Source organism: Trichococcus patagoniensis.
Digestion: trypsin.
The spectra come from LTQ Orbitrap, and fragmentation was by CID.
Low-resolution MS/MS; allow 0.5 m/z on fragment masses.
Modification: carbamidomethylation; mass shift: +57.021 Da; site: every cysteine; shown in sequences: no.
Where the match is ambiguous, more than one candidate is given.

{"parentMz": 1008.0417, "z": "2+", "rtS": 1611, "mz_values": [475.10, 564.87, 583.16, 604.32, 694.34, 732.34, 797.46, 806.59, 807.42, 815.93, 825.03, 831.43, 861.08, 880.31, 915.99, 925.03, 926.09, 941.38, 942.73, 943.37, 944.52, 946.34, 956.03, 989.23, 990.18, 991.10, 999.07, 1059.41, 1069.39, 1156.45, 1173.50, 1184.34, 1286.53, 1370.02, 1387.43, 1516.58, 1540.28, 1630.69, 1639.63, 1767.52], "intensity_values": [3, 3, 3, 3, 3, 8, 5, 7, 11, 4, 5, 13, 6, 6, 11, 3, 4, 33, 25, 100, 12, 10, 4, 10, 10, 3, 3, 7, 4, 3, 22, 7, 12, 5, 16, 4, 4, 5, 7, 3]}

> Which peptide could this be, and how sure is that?
IAAENETINLDVKEVQTK (prob. 0.99)

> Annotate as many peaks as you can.
475.10 [y_4], 604.32 [y_5], 694.34 [y_12^2], 732.34 [y_6], 815.93 [y_14^2], 831.43 [y_7], 880.31 [y_15^2], 915.99 [y_16^2], 946.34 [y_8], 999.07 [prec-18^2], 1059.41 [y_9], 1069.39 [b_10], 1173.50 [y_10], 1184.34 [b_11], 1286.53 [y_11], 1387.43 [y_12], 1516.58 [y_13], 1630.69 [y_14], 1639.63 [b_15]

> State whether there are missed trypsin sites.
Yes, 1: after K13.

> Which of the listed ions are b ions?
b10, b11 and b15.